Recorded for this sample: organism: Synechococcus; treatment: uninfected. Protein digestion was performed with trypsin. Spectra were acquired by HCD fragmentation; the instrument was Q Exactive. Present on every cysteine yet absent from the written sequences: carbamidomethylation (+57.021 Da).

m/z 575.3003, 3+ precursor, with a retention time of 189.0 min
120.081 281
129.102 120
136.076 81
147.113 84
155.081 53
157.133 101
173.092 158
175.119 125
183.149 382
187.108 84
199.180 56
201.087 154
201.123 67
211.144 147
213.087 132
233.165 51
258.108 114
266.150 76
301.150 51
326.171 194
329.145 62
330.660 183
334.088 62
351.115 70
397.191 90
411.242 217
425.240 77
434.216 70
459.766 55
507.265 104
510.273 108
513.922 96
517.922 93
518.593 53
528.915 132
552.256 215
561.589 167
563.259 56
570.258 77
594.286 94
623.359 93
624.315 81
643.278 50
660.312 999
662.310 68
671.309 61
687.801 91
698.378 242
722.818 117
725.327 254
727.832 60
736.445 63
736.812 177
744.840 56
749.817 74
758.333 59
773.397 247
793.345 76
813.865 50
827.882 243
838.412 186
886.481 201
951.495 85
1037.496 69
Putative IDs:
1. AEGAPPAMILLPEQMR (99%)
Modified residues: none; Calculated monoisotopic mass: 1722.8797 Da; Mass error: -0.4 ppm; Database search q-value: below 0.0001; Measured neutral mass: 1722.879 Da
Fragment assignments: 173.092 = a2; 175.119 = y1; 201.087 = b2; 258.108 = b3; 266.150 = internal-APP; 301.150 = a4; 329.145 = b4; 330.660 = y5²⁺; 397.191 = internal-PPAM; 434.216 = y3; 510.273 = internal-PPAMI; 563.259 = y4; 594.286 = b7; 623.359 = internal-PPAMIL; 660.312 = y5; 698.378 = y12²⁺; 725.327 = b8; 773.397 = y6; 838.412 = b9; 886.481 = y7; 951.495 = b10